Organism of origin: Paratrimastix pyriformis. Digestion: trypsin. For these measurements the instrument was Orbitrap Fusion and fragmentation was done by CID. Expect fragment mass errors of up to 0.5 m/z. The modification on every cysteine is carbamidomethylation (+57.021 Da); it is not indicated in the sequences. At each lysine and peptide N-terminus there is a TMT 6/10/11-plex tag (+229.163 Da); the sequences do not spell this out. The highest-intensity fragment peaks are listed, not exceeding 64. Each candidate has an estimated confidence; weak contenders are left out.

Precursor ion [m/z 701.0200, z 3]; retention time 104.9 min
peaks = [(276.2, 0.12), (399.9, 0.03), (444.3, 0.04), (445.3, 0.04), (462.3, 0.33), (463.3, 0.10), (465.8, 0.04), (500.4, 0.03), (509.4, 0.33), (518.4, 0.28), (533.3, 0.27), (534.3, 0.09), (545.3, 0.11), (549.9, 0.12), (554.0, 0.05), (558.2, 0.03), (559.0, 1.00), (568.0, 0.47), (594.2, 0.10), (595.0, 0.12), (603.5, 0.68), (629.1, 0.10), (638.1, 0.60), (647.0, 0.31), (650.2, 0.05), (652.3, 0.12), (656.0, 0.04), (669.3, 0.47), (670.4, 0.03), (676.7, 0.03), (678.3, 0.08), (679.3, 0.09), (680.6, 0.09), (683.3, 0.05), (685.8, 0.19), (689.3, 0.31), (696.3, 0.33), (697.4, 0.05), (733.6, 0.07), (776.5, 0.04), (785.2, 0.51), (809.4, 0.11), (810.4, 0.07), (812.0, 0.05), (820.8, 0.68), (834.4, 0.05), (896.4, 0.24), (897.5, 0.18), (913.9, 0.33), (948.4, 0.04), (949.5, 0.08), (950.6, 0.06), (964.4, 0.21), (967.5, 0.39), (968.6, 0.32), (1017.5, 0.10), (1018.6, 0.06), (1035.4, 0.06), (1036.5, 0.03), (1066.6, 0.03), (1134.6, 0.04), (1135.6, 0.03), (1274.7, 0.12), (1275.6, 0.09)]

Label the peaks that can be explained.
m/z 276.2: y(2) +TR
m/z 462.3: y(3) +W
m/z 533.3: y(4) +A
m/z 696.3: y(5) +Y
m/z 809.4: y(6) +I
m/z 896.4: y(7) +S
m/z 967.5: y(8) +A
m/z 1066.6: y(9) +V
m/z 545.3: b(3) +GEE
m/z 834.4: b(6) +TST
m/z 948.4: b(7) +N
m/z 1035.4: b(8) +S
m/z 518.4: b(8)^2
m/z 1134.6: b(9) +V
m/z 568.0: b(9)^2
m/z 603.5: b(10)^2 +A
m/z 647.0: b(11)^2 +S
m/z 785.2: b(13)^2 +IY
m/z 820.8: b(14)^2 +A
m/z 913.9: b(15)^2 +W
m/z 964.4: b(16)^2 +T
m/z 444.3: y(3)-18
m/z 445.3: y(3)-17
m/z 678.3: y(5)-18
m/z 679.3: y(5)-17
m/z 949.5: y(8)-18
m/z 1017.5: b(8)-18
m/z 509.4: b(8)-18^2
m/z 559.0: b(9)-18^2
m/z 594.2: b(10)-18^2
m/z 1274.7: b(11)-18
m/z 638.1: b(11)-18^2
m/z 463.3: y(3) isotope
m/z 534.3: y(4) isotope
m/z 697.4: y(5) isotope
m/z 950.6: y(8)-18 isotope
m/z 1018.6: b(8)-18 isotope
m/z 1036.5: b(8) isotope
m/z 1275.6: b(11)-18 isotope

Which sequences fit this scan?
GEETSTNSVASIYAWTR - 0.99

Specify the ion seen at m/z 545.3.
m/z 545.3 is identified as b(3), representing the first 3 residues (GEE), charge 1+.